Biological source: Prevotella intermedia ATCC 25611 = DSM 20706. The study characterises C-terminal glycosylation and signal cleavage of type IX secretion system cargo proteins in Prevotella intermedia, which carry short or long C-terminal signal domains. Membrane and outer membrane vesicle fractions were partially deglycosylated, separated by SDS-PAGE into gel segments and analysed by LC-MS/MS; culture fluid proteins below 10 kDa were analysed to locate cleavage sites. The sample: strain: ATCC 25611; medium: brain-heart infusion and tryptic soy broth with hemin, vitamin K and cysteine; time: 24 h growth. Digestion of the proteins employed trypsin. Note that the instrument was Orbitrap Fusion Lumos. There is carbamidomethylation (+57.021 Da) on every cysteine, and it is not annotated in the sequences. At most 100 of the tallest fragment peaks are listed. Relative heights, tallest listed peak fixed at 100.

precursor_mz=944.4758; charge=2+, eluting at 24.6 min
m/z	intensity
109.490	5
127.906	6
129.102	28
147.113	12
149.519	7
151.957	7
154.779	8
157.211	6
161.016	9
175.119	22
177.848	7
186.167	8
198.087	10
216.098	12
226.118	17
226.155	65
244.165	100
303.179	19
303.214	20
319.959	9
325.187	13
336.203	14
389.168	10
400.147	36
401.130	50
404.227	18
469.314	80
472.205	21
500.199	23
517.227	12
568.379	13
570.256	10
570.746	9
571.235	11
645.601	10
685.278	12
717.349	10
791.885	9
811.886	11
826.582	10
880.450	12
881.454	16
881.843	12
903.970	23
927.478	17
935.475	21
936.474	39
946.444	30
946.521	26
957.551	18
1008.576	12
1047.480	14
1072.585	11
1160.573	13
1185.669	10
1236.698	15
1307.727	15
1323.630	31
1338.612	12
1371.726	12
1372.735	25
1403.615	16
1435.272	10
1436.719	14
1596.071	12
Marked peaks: y1-H2O = 129.102, y1 = 147.113, b2-H2O = 198.087, b2 = 216.098, y2 = 244.165, int(SSDV) = 389.168, b4-H2O = 400.147, b4-NH3 = 401.130, y4 = 469.314, b5-NH3 = 500.199, b5 = 517.227, y5 = 568.379, b6-H2O = 570.256, b6-NH3 = 571.235, b7-H2O = 685.278, y16++ = 880.450, precursor-H2O++ = 935.475, y8 = 957.551, y9 = 1072.585, y10 = 1185.669, y11-CH4SO = 1236.698, y12-CH4SO = 1307.727, y12 = 1371.726
Top candidate: QSSDVADIDM[Oxidation]NKVPKPK
Est. probability: 99%
PTMs: oxidation on M10; Molecular formula: C79H134N22O29S; Mass error: -2.0 ppm; Intensity explained: 45%; Bond coverage: 10 of 16; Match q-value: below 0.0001; From protein: ATP-dependent Clp protease ATP-binding subunit ClpX (clpX, A0A0H5B2X5); Species: Prevotella intermedia
Likely co-fragmented peptide: KPQVIYIDTNNQGDKR/2 at m/z 944.99, with y1 = 175.119, b2 = 226.155, y2 = 303.214, y9 = 1047.480, y10 = 1160.573, y11 = 1323.630, y12 = 1436.719